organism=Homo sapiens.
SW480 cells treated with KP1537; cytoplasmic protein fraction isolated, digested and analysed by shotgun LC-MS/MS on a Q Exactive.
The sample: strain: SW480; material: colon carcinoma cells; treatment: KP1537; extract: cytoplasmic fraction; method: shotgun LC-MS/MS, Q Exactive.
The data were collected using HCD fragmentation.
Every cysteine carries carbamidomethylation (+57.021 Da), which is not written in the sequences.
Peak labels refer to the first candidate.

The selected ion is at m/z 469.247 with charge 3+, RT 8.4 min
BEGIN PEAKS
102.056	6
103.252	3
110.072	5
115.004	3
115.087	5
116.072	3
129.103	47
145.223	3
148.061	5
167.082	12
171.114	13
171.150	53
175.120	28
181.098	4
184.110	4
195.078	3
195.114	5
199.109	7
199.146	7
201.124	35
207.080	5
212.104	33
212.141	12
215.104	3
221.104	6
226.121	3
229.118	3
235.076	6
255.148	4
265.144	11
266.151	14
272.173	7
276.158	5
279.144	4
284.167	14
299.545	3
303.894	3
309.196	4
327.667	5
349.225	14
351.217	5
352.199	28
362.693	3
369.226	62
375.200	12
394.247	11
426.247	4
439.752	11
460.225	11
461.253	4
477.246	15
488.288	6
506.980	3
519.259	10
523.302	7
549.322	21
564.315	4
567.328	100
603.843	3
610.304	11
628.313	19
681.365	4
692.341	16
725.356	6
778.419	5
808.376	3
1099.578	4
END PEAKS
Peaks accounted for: 171.11 [internal PT-CO]; 175.12 [y1]; 181.10 [internal PT-H2O]; 184.11 [internal PN-CO]; 195.11 [internal PP]; 199.11 [internal PT]; 207.08 [a2]; 212.10 [internal PN]; 235.08 [b2]; 255.15 [y2-NH3]; 266.15 [internal PPA]; 272.17 [y2]; 279.14 [b5^2]; 284.17 [y5^2]; 351.22 [y3-H2O]; 352.20 [y3-NH3]; 369.23 [y3]; 394.25 [internal KPPA]; 460.23 [b4]; 477.25 [internal PPAPN]; 519.26 [b10^2]; 549.32 [y5-H2O]; 564.32 [b6-CH4SO]; 567.33 [y5]; 610.30 [b6-H2O]; 628.31 [b6]; 681.37 [y6]; 778.42 [y7]
Peptide: M(ox)SKPPAPNPTPPR
How sure: very high
PTMs: oxidation on M1